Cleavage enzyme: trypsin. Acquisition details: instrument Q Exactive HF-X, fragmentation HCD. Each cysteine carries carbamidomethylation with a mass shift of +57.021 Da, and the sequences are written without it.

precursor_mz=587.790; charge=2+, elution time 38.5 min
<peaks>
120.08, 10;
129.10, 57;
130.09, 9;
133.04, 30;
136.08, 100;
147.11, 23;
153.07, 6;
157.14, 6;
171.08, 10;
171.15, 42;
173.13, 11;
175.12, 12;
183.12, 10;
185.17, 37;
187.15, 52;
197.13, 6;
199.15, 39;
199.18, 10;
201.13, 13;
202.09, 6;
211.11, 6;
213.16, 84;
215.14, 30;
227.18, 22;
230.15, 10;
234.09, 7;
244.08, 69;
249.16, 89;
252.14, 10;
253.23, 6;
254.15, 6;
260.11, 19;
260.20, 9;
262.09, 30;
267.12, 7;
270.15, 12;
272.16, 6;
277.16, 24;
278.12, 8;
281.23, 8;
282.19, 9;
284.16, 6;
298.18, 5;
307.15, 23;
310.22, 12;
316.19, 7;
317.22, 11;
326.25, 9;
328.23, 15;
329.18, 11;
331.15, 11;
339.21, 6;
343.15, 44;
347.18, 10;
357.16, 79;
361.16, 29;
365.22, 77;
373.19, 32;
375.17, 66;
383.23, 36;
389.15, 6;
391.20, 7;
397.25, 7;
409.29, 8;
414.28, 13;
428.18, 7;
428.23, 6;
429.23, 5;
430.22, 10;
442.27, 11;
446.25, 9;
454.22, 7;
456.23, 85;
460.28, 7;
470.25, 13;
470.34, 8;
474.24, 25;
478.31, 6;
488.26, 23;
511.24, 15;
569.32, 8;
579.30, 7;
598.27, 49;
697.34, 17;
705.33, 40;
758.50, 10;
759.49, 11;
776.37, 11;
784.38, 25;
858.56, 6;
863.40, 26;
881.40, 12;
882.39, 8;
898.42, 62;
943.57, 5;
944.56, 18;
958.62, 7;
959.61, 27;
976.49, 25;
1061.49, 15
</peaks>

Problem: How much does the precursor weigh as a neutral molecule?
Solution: First m/z − 1.00728, then × 2: 1173.565 Da.

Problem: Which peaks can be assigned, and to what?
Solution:
136.08 Y immonium
249.16 a2+
898.42 y8+
129.10 y1-H2O+
598.27 y5+
373.19 b3-H2O+
133.04 C(cam) immonium
784.38 y7+
277.16 b2+
147.11 y1+
307.15 y2+
697.34 y6+
511.24 y4+
1061.49 y9+
881.40 y8-NH3+
120.08 F immonium
130.09 y1-NH3+
391.20 b3+
454.22 y3+

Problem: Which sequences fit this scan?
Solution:
- LYNSVSGFCK	99%
Likely co-fragmented peptide: VVISAPASGDMK (2+), giving b2+ 199.15, y7+ 705.33, y8+ 776.37, y9+ 863.40, y10+ 976.49